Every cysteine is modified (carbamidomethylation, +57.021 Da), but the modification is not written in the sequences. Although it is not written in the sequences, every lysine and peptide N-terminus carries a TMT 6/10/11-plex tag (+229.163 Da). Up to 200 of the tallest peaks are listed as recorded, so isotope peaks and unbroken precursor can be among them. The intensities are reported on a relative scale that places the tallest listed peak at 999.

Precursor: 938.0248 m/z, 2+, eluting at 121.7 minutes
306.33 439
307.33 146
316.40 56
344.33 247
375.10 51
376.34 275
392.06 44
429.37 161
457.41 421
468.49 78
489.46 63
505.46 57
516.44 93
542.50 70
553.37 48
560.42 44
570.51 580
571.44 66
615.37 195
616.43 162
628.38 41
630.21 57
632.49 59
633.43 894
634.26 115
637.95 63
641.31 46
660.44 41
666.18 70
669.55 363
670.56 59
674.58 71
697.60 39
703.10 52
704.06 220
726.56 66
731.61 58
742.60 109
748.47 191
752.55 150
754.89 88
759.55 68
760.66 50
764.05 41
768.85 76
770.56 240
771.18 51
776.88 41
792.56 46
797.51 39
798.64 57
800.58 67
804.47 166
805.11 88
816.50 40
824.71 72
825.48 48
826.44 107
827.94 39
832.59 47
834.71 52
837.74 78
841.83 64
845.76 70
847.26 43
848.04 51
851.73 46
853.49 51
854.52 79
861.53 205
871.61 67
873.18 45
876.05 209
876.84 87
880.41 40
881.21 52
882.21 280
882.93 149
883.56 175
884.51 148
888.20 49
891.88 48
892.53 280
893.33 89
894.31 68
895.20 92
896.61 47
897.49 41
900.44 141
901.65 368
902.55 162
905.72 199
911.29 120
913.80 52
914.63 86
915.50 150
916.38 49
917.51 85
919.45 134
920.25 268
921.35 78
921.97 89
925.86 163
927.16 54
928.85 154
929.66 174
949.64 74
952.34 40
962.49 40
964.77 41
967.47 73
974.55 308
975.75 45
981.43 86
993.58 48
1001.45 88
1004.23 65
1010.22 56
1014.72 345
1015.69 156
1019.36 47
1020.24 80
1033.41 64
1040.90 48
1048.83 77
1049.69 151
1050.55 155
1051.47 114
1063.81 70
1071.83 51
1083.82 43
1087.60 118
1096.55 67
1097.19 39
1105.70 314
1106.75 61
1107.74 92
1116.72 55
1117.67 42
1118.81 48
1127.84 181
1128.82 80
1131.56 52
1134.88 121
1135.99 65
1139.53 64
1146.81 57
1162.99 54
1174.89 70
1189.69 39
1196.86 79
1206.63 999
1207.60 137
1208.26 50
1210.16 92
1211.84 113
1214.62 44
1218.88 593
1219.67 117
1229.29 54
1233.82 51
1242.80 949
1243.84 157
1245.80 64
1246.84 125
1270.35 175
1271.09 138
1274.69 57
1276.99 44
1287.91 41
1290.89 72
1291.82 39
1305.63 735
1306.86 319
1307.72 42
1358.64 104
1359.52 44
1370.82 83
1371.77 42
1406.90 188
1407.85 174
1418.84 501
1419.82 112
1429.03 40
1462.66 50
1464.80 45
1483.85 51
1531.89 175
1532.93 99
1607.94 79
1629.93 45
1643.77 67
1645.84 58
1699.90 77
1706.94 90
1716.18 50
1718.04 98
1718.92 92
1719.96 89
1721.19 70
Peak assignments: 505.46 y4, 633.43 y5 +Q, 748.47 y6 +D, 861.53 y7 +I, 974.55 y8 +L, 1105.70 y9 +M, 1206.63 y10 +T, 1305.63 y11 +V, 1418.84 y12 +L, 1531.89 y13 +L, 344.33 b1 +N, 457.41 b2 +L, 570.51 b3 +L, 669.55 b4 +V, 770.56 b5 +T, 901.65 b6 +M, 1014.72 b7 +L, 1127.84 b8 +I, 1242.80 b9 +D, 1370.82 b10 +Q, 615.37 y5-H2O, 1087.60 y9-H2O, 1189.69 y10-NH3, 752.55 b5-H2O, 883.56 b6-H2O, 316.40 a1, 429.37 a2, 542.50 a3, 742.60 a5, 571.44 b3 13C, 634.26 y5 13C, 670.56 b4 13C, 902.55 b6 13C, 1015.69 b7 13C, 1106.75 y9 13C, 1128.82 b8 13C, 1207.60 y10 13C, 1243.84 b9 13C, 1371.77 b10 13C, 1419.82 y12 13C, 1532.93 y13 13C
First choice: NLLVTMLIDQLCGR
Probability correct: 0.99
Competing matches: none
PTMs: only the fixed ones
Monoisotopic mass: 1874.0321 Da
Precursor mass error: +1.6 ppm
Bonds covered: 10 of 13
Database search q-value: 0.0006
Protein match: Acetyl-CoA carboxylase 1 (Acaca, Q5SWU9)
Protein's organism: Mus musculus
Neutral mass: 1874.035 Da

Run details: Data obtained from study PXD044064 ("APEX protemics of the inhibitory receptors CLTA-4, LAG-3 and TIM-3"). Source species: Mus musculus. Peptides were produced with trypsin as the protease. The instrument in this experiment was Orbitrap Fusion; ions were fragmented by CID. The fragment scans are low resolution (about ±0.5 m/z).